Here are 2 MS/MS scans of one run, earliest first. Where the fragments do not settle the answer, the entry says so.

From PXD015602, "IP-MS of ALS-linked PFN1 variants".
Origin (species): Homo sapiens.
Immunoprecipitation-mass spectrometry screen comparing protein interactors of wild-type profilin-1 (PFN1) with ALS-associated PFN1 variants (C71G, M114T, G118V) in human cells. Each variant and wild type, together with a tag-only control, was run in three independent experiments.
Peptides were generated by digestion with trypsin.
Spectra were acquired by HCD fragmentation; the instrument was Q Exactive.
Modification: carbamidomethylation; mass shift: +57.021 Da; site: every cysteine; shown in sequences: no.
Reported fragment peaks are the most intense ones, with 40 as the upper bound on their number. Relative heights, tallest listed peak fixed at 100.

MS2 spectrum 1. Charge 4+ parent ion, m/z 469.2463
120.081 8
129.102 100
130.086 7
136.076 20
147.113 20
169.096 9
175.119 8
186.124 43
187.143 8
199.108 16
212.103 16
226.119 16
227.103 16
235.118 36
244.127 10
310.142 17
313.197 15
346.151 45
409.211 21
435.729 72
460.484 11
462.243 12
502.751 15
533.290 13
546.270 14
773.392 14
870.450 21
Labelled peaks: {"y(1) +K": 147.113, "y(2) +M[Dioxidation]": 310.142, "y(3) +V": 409.211, "y(4) +H": 546.270, "y(6) +NL": 773.392, "y(7) +P": 870.450, "y(7) 2+": 435.729, "b(2) +HP": 235.118, "y(1)-H2O": 129.102, "y(1)-NH3": 130.086, "b(3)-H2O": 346.151, "int PE-CO": 199.108, "int PN": 212.103, "int PE": 227.103, "int DK": 244.127, "int PNLH": 462.243}
Peptide call: HPELADKNVPNLHVM[Dioxidation]K (confidence 40%)
Precursor neutral mass: 1872.956 Da

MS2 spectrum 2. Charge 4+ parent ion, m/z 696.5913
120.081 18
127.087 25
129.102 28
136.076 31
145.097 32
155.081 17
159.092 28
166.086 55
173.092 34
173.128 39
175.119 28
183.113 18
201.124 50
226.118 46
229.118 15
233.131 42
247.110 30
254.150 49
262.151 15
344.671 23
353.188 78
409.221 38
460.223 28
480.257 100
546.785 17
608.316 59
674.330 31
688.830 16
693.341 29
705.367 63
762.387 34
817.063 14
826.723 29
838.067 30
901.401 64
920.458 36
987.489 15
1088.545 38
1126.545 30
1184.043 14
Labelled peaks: {"y(1) +R": 175.119, "y(2) +S": 262.151, "y(3) +F": 409.221, "y(4) +A": 480.257, "y(5) +Q": 608.316, "y(6) +P": 705.367, "y(6) 2+": 353.188, "y(7) +G": 762.387, "y(9) +GT": 920.458, "y(11) +PA": 1088.545, "y(18) 2+": 987.489, "y(20) 2+ +YD": 1126.545, "y(22) 3+ +M[Oxidation]L": 838.067, "b(2) +AT": 173.092, "y(6)-NH3 2+": 344.671, "b(2)-H2O": 155.081, "b(3)-H2O": 254.150, "a(2)": 145.097, "int TV-CO": 173.128, "int TV-H2O": 183.113, "int TV": 201.124, "int PQ": 226.118, "int VM[Oxidation]": 247.110, "F immonium": 120.081, "Y immonium": 136.076, "W immonium": 159.092}
Peptide call: ATVM[Oxidation]LYDDGNKRW[Oxidation]LPAGTGPQAFSR (confidence 65%)
Precursor neutral mass: 2782.336 Da